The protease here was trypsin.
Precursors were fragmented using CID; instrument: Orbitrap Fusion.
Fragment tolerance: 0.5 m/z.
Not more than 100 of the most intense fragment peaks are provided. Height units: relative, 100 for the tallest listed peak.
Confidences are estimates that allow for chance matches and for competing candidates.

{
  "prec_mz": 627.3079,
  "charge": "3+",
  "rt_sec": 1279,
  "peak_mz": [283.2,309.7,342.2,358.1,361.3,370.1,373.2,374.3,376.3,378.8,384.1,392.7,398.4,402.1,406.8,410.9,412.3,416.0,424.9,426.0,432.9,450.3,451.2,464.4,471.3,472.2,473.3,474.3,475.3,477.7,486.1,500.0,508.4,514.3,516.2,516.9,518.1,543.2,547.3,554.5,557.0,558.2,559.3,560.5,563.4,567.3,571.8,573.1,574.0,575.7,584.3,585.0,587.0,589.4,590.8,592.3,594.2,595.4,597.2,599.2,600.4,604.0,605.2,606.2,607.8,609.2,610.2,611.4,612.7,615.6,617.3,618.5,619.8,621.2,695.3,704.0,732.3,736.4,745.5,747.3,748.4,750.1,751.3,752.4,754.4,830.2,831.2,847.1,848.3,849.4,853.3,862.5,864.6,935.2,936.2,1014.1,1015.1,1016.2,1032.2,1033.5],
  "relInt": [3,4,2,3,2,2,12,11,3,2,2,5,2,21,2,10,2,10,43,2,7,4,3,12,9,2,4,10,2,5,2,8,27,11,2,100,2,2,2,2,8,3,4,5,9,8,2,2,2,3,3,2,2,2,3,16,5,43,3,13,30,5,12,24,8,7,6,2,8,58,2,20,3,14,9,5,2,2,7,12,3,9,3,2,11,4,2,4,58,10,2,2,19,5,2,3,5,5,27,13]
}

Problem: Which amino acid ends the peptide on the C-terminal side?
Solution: Arginine, R.

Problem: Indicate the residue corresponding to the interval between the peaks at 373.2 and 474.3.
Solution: Difference 101.1, in line with threonine (T) (residue mass 101.0).

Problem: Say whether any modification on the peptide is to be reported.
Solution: Yes (a TMT 6/10/11-plex tag on the N-terminus, oxidation on M3 and oxidation on M10).

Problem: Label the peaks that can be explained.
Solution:
373.2 → y3
474.3 → y4
621.2 → y5
750.1 → y6
935.2 → y8
516.9 → y9^2+
567.3 → y10^2+
358.1 → b1
471.3 → b2
618.5 → b3
747.3 → b4
848.3 → b5
424.9 → b5^2+
754.4 → b11^2+
600.4 → b3-H2O
557.0 → b8-H2O^2+
472.2 → b2 isotope
475.3 → y4 isotope
748.4 → b4 isotope
849.4 → b5 isotope
936.2 → y8 isotope

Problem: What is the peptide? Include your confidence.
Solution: [+229.1629]-QLM[+15.9949]ETPANEM[+15.9949]TPTR
How sure: very high

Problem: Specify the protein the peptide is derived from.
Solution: Cytosol aminopeptidase (LAP3, P28838), residues 201 to 214.